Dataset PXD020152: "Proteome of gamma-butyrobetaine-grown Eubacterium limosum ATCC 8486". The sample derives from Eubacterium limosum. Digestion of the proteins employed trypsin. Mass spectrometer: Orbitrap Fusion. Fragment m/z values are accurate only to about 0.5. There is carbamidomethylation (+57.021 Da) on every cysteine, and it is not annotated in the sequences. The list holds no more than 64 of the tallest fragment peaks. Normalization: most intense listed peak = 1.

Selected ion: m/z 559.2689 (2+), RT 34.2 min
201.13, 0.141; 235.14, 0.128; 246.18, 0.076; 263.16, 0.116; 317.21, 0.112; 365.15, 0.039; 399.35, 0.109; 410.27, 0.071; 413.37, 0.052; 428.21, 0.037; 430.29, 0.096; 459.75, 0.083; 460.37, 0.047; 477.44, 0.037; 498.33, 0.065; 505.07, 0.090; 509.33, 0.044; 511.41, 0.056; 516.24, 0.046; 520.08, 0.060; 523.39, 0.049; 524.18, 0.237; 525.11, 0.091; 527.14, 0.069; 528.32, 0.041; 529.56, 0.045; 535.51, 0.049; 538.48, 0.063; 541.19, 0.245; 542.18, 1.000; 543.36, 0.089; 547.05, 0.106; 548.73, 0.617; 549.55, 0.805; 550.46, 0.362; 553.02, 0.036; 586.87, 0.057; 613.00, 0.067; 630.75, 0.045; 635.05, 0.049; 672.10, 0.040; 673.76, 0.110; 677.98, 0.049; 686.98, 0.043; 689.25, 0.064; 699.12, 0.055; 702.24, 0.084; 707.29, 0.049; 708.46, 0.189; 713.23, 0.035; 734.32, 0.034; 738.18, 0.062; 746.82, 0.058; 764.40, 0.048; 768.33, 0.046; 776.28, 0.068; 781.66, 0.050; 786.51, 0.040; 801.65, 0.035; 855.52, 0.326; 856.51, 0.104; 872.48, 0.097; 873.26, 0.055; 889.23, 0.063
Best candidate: DFFDYIAAR - high, 99%
Mods: none | Elemental formula: C53H72N12O15 | Error: -0.7 ppm | Matched intensity: 18% | Cleavages seen: 5 of 8 | Neutral mass: 1116.523 Da
Fragment assignments: 235.14: a2, 246.18: y2, 263.16: b2, 317.21: y3, 410.27: b3, 413.37: y4-NH3, 430.29: y4, 708.46: y6, 855.52: y7, 856.51: y7+i, 872.48: b7